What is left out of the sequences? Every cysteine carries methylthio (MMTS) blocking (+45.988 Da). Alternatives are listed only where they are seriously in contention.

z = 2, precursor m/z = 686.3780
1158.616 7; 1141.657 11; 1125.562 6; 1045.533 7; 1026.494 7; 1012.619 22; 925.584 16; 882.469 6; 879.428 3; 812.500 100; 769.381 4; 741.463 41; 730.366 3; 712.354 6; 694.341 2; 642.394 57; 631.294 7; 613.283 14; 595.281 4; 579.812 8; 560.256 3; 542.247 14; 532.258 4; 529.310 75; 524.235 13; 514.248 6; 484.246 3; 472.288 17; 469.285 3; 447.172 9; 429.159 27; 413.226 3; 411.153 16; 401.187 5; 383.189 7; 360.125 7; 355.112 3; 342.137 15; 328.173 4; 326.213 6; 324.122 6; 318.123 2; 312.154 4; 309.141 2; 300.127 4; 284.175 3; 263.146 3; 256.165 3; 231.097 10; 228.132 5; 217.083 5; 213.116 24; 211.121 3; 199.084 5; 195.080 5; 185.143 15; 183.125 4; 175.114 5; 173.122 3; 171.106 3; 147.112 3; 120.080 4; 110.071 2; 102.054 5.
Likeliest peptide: ETESIAVLGPSIR (99%)
Modified residues: none; Elemental formula: C59H102N16O21; Mass error: +0.7 ppm; Explained intensity: 64%; Bonds covered: 8 of 12; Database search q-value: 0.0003; Source protein: Apple domain-containing protein (HPBE_LOCUS12984, A0A3P8DE39); Order not fixed by the main ion series: E1-T2, P10-R13
Ion assignments:
- a1, 102.05
- internal-ES, 217.08
- b2, 231.10
- b4-H2O, 429.16
- b4, 447.17
- y4, 472.29
- y5, 529.31
- a5, 532.26
- b5-H2O, 542.25
- b5, 560.26
- b6-H2O, 613.28
- b6, 631.29
- y6, 642.39
- b7-H2O, 712.35
- b7, 730.37
- y7, 741.46
- y8, 812.50
- y9, 925.58
- y10, 1012.62
- y11, 1141.66

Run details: The analysed material came from Heligmosomoides polygyrus bakeri. Recorded for this sample: material: excretory-secretory products; time: L4 stage (6 days post infection). The digest was prepared with trypsin. Instrument for these spectra: LTQ Orbitrap Elite.